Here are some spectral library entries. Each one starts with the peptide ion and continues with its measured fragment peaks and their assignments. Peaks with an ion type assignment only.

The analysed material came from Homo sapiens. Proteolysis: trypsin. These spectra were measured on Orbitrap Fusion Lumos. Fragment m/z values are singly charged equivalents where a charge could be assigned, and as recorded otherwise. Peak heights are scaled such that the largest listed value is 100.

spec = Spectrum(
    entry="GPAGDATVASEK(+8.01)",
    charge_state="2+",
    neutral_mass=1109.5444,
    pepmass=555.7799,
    mass=np.array([127.0866, 137.1165, 155.0815, 155.1269, 169.0969, 198.1241, 208.1081, 226.1187, 266.1593, 283.1404, 341.1456, 371.2017, 380.1565, 398.1674, 442.2396, 541.3091, 642.3557, 713.3931, 828.4203, 867.4315, 885.4418, 938.4668, 956.4789, 1053.5319]),
    relInt=np.array([33, 3, 37, 4, 2, 2, 2, 24, 2, 7, 3, 9, 4, 7, 14, 5, 18, 33, 27, 3, 100, 3, 100, 37]),
    ion=["a2", "y1-18", "b2", "y1", "internal PA", "a3", "b3-18", "b3", "y2-18", "b4", "internal PAGD", "y3", "b5-18", "b5", "y4", "y5", "y6", "y7", "y8", "y9-18", "y9", "y10-18", "y10", "y11"]
)
Est. probability: 99%

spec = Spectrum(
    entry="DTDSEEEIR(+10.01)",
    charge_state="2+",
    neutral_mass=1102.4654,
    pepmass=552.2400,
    mass=np.array([175.0719, 185.1275, 189.0873, 199.0717, 203.0664, 217.0823, 298.2120, 314.0988, 332.1093, 401.1318, 419.1417, 427.2546, 435.1994, 530.1742, 556.2979, 667.3275, 685.3401, 754.3574, 772.3722, 869.3863, 887.3988, 970.4388]),
    relInt=np.array([1, 7, 31, 16, 2, 22, 9, 12, 5, 3, 2, 8, 2, 2, 28, 2, 27, 2, 53, 11, 100, 3]),
    ion=["internal DS-28", "y1", "a2", "b2-18", "internal DS", "b2", "y2", "b3-18", "b3", "b4-18", "b4", "y3", "y7-18^2+", "b5-18", "y4", "y5-18", "y5", "y6-18", "y6", "y7-18", "y7", "y8-18"]
)
Est. probability: 99%